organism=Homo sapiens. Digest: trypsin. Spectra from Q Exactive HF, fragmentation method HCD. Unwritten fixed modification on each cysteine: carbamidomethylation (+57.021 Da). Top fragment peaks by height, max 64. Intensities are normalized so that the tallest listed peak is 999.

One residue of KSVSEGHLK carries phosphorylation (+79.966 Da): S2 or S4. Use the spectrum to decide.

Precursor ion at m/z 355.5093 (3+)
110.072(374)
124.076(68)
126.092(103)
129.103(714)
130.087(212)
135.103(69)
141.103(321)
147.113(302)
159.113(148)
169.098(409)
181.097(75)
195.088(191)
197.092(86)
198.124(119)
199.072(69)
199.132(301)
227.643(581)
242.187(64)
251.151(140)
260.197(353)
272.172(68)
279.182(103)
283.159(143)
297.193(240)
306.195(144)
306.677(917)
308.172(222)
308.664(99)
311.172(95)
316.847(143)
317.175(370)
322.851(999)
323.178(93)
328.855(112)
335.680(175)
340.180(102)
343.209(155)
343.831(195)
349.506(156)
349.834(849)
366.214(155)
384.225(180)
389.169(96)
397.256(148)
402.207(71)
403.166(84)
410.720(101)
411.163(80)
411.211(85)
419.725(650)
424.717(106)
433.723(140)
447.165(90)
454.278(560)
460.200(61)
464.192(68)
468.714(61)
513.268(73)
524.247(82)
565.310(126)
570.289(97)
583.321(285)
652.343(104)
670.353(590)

KS(ph)VSEGHLK, with S2 as the site. Putting the modification on S2 matches y6++ at 335.680 and y6 at 670.353; putting it on S4 does not.

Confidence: secure, 99%
Identified fragments:
147.113  y1
260.197  y2
397.256  y3
199.132  y3++
454.278  y4
227.643  y4++
583.321  y5
670.353  y6
335.680  y6++
468.714  y8++
403.166  b7++
129.103  y1-H2O
130.087  y1-NH3
242.187  y2-H2O
565.310  y5-H2O
283.159  y5-H2O++
652.343  y6-H2O
419.725  y8-H3PO4++
460.200  y8-NH3++
198.124  b2-H3PO4
297.193  b3-H3PO4
384.225  b4-H3PO4
464.192  b4-H2O
513.268  b5-H3PO4
570.289  b6-H3PO4
410.720  b8-H3PO4++
322.851  precursor-H3PO4+++
349.506  precursor-H2O+++
349.834  precursor-NH3+++
195.088  GH internal
251.151  HL internal
308.172  GHL internal
411.163  SEGH internal
110.072  immonium H